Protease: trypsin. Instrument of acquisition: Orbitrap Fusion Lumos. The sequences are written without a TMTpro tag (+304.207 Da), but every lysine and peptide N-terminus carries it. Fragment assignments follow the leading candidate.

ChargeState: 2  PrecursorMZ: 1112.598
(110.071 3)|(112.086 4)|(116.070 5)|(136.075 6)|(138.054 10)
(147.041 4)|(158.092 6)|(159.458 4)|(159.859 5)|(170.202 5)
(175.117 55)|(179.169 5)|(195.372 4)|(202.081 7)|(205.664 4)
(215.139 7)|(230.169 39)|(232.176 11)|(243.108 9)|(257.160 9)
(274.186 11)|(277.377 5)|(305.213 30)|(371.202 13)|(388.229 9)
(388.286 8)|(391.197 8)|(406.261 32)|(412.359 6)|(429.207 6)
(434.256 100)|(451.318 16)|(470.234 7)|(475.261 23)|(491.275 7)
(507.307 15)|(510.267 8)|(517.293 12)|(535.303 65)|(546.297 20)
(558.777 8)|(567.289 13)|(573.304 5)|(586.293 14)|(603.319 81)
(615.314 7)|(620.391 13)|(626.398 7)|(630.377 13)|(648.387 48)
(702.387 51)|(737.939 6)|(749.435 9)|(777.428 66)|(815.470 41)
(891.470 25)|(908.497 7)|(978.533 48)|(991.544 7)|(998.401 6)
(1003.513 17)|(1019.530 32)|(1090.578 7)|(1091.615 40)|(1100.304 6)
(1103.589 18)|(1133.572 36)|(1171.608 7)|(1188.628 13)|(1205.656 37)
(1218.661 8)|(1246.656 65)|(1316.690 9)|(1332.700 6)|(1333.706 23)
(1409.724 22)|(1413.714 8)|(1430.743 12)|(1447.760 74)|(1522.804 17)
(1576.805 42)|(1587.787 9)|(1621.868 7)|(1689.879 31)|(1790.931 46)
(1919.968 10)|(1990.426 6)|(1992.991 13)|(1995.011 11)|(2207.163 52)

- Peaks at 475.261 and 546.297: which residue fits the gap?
  The match is alanine (A): gap 71.036, residue mass 71.037.

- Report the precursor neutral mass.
  The expression (m/z − 1.00728) × 2 evaluates to 2223.181 Da.

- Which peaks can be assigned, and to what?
  175.117 is y1; 274.186 is y2; 388.229 is y3; 475.261 is y4; 546.297 is y5; 603.319 is y6; 702.387 is y7; 815.470 is y8; 978.533 is y9; 1091.615 is y10; 1205.656 is y11; 1333.706 is y12; 1447.760 is y13; 1576.805 is y14; 1689.879 is y15; 1790.931 is y16; 434.256 is b1; 535.303 is b2; 648.387 is b3; 777.428 is b4; 891.470 is b5; 1019.530 is b6; 1133.572 is b7; 1246.656 is b8; 1409.724 is b9; 1522.804 is b10; 1621.868 is b11; 158.092 is y1-NH3; 257.160 is y2-NH3; 371.202 is y3-NH3; 586.293 is y6-NH3; 1188.628 is y11-NH3; 1316.690 is y12-NH3; 1430.743 is y13-NH3; 517.293 is b2-H2O; 630.377 is b3-H2O; 406.261 is a1; 507.307 is a2; 620.391 is a3; 749.435 is a4; 1218.661 is a8; 1103.589 is parent-H2O++; 202.081 is int(SN); 215.139 is int(TL); 243.108 is int(NQ); 391.197 is int(NLY); 470.234 is int(NQNL); 112.086 is imm R-NH3; 136.075 is imm Y; 305.213 is tag ion

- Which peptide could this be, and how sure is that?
  1. ETLENQNLYLVGASNVR, firm, 99%